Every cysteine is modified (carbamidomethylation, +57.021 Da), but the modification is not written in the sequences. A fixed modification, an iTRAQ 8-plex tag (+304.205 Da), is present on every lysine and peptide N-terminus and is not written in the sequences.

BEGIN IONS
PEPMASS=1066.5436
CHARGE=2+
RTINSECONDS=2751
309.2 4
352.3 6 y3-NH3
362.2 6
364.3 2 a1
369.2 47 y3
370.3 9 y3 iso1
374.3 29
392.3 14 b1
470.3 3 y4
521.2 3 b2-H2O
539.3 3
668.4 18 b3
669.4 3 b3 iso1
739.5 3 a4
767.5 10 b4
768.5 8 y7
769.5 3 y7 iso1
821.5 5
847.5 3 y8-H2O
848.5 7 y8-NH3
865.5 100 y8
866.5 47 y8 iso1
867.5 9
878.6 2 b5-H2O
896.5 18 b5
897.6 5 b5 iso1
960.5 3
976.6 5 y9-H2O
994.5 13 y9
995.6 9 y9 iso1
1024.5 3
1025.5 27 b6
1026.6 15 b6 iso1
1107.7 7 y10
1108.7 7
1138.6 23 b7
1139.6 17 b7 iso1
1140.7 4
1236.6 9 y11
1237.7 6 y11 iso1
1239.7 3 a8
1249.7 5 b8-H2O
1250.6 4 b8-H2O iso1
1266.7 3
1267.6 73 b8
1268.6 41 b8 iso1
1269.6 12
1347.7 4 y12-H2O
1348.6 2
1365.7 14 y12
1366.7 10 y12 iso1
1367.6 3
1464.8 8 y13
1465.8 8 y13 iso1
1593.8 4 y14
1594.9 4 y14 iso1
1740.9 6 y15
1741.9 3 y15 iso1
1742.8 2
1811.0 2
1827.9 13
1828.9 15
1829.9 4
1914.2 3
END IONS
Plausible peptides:
  SFEVEEIEPPNSTPPR - secure
Modifications: only the fixed ones | Elemental formula: C87[13C]7H146N23[15N]O32 | Precursor error: -0.6 ppm | Explained intensity: 83% | Order not shown by the fragments: P10-S12, P14-R16

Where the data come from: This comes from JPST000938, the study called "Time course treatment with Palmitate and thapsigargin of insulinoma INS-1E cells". The sample material stems from Rattus rattus. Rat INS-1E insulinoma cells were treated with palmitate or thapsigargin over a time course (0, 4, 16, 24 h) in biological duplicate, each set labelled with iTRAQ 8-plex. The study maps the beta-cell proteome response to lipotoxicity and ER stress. The sample: material: INS-1E insulinoma cells; strain: INS-1E. Digested with trypsin. Run on LTQ Orbitrap Velos, fragmented with CID. Low-resolution MS/MS; allow 0.5 m/z on fragment masses.